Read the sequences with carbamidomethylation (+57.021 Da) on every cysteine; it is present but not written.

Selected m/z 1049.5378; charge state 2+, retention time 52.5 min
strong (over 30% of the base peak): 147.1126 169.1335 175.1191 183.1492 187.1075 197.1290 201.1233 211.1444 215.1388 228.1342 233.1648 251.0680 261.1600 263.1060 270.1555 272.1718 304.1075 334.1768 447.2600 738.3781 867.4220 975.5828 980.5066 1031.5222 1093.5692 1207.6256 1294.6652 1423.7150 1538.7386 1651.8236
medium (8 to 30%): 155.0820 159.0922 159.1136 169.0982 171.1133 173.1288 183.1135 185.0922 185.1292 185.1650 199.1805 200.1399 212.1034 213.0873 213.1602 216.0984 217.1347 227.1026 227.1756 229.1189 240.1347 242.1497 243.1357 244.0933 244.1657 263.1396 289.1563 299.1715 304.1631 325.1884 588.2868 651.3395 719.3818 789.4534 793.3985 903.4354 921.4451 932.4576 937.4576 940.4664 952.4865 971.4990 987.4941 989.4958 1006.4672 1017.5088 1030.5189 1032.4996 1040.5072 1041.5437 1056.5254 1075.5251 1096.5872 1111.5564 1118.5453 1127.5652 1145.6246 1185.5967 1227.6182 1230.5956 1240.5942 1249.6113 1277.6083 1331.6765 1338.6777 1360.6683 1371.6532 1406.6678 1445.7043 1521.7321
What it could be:
1) SVFILDESNILESSFLER - 0.99
Chemical formula: C94H148N22O32; Monoisotopic mass: 2097.0630 Da; Share of listed intensity explained: 29%; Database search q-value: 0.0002
Peak identities: b_3 at 334.1768, y_13 at 1538.7386, y_1 at 175.1191, y_8 at 980.5066, y_14 at 1651.8236, y_6 at 738.3781, y_7 at 867.4220, y_12 at 1423.7150, b_2 at 187.1075, y_11 at 1294.6652, y_10 at 1207.6256, b_4 at 447.2600, y_5 at 651.3395, a_2 at 159.1136, y_2 at 304.1631, y_12-NH3 at 1406.6678, b_2-H2O at 169.0982

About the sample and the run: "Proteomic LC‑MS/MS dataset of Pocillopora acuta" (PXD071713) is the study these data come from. Sample species: Pocillopora acuta. Experimental condition: material: whole larvae (pool of 10); time: stage 4 settler. The protease here was trypsin. Data were collected with HCD fragmentation on Q Exactive HF.